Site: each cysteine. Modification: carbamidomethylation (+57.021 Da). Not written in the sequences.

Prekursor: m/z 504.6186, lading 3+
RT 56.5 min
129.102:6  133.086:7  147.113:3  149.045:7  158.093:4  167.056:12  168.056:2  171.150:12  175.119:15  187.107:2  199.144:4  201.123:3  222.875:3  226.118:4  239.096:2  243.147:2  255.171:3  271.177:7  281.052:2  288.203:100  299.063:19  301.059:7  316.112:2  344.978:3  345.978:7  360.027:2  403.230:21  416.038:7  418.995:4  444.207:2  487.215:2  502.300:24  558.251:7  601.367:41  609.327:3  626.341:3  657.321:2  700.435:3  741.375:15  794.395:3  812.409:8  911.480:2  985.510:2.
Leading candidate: (+27.99)-LINKEDAVVVDLR - 90%
Monoisotopic mass: 1510.8355 Da; Precursor error: -1.0 ppm; Explained intensity: 71%; Backbone bonds with an ion: 9 of 12; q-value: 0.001; Neutral mass: 1510.834 Da
Peak annotations:
m/z 158.09: y1-NH3
m/z 171.15: internal VV-CO
m/z 175.12: y1
m/z 199.14: internal VV
m/z 243.15: internal NK
m/z 255.17: b2
m/z 271.18: y2-NH3
m/z 288.20: y2
m/z 316.11: internal EDA
m/z 403.23: y3
m/z 444.21: internal KEDA
m/z 487.22: internal NKED
m/z 502.30: y4
m/z 601.37: y5
m/z 609.33: b5-NH3
m/z 626.34: b5
m/z 700.44: y6
m/z 741.38: b6
m/z 794.40: b7-H2O
m/z 812.41: b7
m/z 911.48: b8

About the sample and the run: Digestion protease: trypsin. The technique used to fragment the peptides was HCD.